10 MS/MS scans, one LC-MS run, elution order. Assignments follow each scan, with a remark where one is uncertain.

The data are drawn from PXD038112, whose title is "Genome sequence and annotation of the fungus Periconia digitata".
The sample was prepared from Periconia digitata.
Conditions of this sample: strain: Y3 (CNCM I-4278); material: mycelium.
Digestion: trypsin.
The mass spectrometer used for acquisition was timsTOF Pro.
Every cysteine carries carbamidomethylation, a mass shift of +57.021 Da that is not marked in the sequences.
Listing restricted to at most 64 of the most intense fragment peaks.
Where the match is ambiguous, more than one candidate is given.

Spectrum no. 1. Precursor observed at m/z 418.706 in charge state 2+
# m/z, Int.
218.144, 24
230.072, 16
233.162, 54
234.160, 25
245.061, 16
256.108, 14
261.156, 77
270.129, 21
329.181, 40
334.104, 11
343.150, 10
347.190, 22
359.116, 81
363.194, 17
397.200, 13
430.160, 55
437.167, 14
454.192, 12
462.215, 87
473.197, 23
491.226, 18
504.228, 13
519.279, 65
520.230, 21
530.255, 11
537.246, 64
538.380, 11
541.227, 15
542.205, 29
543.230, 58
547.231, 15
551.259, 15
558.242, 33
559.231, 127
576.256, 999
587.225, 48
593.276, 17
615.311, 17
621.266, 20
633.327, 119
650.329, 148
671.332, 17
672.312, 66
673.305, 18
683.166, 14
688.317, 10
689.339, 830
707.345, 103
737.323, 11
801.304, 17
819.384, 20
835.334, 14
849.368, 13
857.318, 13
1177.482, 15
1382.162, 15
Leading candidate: FLNDEAK (confidence 85%)
Elemental formula: C37H57N9O13; Cleavages seen: 4 of 6
Peak identities:
233.16 a2
261.16 b2
329.18 y3-18
347.19 y3
359.12 internal NDE
462.22 y4
473.20 b4-17
558.24 y5-18
559.23 y5-17
576.26 y5
671.33 y6-18
672.31 y6-17
689.34 y6

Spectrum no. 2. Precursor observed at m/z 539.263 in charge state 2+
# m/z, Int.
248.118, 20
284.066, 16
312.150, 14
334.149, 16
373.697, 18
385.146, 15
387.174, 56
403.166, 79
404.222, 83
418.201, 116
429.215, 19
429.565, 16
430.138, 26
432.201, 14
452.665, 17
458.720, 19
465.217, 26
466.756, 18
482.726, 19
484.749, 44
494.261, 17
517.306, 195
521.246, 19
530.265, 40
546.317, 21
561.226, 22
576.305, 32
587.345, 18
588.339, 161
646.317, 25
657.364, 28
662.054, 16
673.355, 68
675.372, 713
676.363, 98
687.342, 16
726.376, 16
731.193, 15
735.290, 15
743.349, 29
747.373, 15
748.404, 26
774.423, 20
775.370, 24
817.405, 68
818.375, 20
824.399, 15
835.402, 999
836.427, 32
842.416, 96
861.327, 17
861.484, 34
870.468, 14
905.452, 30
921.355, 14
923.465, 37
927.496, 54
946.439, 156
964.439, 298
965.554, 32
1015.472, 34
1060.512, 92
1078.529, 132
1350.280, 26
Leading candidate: unknown

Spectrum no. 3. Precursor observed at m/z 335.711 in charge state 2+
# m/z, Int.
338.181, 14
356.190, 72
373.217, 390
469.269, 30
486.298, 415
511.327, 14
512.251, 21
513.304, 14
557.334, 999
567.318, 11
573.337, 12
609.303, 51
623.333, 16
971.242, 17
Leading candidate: unidentified

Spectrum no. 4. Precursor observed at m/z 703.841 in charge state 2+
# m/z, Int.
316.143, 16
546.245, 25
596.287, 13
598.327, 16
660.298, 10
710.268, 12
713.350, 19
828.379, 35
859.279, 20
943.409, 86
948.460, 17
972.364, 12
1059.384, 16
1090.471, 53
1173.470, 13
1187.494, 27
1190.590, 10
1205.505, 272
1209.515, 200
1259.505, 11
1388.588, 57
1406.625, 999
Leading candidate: TDLEHSEATLYK (confidence 60%)
Peak identities:
948.46 y8
1190.59 y10
Likely also present: SIDFDDDNHISK, 2+, precursor 703.31. Ions: y5 598.33, y7 828.38, y8 943.41, y10 1205.51

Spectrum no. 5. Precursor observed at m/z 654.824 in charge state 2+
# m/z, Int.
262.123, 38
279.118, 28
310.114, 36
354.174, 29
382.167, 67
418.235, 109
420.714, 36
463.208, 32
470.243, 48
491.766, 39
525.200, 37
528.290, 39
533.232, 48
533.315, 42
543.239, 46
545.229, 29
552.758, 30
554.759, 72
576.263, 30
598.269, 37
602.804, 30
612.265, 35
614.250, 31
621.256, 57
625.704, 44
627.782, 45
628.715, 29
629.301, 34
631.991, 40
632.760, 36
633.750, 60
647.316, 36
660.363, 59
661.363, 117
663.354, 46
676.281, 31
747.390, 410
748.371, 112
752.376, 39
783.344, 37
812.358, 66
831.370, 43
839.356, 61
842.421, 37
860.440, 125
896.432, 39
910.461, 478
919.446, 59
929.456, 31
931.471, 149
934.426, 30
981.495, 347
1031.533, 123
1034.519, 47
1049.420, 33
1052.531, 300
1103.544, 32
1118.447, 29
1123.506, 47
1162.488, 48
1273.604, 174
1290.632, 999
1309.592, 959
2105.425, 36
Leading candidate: QQAAYSELSGVR (confidence 98%)
Elemental formula: C55H89N17O20; Cleavages seen: 6 of 11
Peak identities:
382.17 b4-17
418.24 y4
545.23 b5-17
660.36 y6
747.39 y7
910.46 y8
981.50 y9
1034.52 y10-18
1052.53 y10

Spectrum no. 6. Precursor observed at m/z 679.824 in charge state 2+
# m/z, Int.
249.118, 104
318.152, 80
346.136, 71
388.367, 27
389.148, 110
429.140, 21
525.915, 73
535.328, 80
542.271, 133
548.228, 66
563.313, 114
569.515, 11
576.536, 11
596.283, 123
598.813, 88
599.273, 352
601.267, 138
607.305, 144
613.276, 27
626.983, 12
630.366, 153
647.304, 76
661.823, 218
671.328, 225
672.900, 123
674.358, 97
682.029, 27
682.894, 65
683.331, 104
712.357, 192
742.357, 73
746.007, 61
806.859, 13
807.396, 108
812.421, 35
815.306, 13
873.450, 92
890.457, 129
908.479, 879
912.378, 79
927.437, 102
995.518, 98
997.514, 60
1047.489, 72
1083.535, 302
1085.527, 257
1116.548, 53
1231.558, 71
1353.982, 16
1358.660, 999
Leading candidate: EFSSPVLDHAEK (confidence 75%)
Peak identities:
249.12 a2
346.14 b3-18
548.23 b5
599.27 y5
647.30 b6
671.33 precursor-17(2+)
712.36 y6
890.46 y8-18
908.48 y8
995.52 y9

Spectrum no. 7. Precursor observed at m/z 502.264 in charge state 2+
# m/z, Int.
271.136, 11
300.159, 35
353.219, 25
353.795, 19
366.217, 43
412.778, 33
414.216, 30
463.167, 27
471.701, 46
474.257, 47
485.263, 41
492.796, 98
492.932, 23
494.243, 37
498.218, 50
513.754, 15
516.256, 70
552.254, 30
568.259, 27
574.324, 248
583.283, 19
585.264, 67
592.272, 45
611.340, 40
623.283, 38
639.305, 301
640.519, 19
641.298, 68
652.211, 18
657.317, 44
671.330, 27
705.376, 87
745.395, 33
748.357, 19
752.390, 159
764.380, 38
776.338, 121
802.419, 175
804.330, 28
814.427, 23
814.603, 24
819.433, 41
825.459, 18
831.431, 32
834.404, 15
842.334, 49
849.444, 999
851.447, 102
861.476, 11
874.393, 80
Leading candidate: GPPISFETR (confidence 40%)
Peak identities:
639.31 y5
752.39 y6
831.43 y7-18
849.44 y7

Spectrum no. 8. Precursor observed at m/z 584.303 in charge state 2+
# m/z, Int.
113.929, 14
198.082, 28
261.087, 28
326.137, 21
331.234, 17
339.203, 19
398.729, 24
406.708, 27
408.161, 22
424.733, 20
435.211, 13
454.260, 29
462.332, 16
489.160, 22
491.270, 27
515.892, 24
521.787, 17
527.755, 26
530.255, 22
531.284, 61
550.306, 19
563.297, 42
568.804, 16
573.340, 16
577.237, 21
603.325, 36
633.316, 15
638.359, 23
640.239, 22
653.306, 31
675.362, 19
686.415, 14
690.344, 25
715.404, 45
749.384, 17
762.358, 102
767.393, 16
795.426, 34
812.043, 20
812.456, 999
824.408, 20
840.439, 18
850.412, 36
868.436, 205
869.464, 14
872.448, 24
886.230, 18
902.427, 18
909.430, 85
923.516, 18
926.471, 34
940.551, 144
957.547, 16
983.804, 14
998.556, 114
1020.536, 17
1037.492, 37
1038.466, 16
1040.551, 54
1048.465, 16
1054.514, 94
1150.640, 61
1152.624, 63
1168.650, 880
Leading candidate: IWTEGGTLYK (confidence 55%)
Peak identities:
527.76 y9(2+)
530.26 b4
638.36 y6
749.38 y7-18
767.39 y7
840.44 b8-18
850.41 y8-18
868.44 y8
1037.49 y9-17
1054.51 y9

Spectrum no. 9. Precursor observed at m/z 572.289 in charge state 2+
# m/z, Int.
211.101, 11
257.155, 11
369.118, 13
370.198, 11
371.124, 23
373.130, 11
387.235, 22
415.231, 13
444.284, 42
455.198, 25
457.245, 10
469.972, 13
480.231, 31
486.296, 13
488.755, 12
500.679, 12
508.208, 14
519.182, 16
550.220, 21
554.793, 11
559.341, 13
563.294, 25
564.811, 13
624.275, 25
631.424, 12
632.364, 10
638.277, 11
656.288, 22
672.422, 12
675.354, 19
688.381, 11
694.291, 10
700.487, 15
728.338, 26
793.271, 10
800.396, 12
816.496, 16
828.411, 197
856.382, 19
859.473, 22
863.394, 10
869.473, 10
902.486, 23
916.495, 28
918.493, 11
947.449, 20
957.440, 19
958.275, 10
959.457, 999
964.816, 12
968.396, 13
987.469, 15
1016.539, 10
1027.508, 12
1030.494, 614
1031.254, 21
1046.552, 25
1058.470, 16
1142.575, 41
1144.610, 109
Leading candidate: no confident match

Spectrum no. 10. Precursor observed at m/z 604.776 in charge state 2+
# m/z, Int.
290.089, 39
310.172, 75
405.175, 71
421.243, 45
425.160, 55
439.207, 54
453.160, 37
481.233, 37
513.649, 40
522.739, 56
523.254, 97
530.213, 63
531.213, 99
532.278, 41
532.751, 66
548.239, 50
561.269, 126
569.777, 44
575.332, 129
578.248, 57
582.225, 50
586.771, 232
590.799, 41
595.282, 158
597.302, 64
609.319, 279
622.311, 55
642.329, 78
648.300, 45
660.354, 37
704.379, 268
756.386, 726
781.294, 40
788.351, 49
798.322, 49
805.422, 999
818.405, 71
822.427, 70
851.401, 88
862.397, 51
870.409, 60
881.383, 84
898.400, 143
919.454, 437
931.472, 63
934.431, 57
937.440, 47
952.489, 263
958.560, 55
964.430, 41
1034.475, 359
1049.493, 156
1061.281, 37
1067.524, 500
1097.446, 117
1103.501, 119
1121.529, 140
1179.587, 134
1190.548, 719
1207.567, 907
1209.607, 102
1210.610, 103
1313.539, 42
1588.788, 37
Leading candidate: SSDYFGLEYK (confidence 90%)
Elemental formula: C56H77N11O19; Cleavages seen: 6 of 9
Peak identities:
310.17 y2
453.16 b4
561.27 y9(2+)
582.23 b5-18
609.32 y5
756.39 y6
919.45 y7
1034.48 y8
1103.50 y9-18
1121.53 y9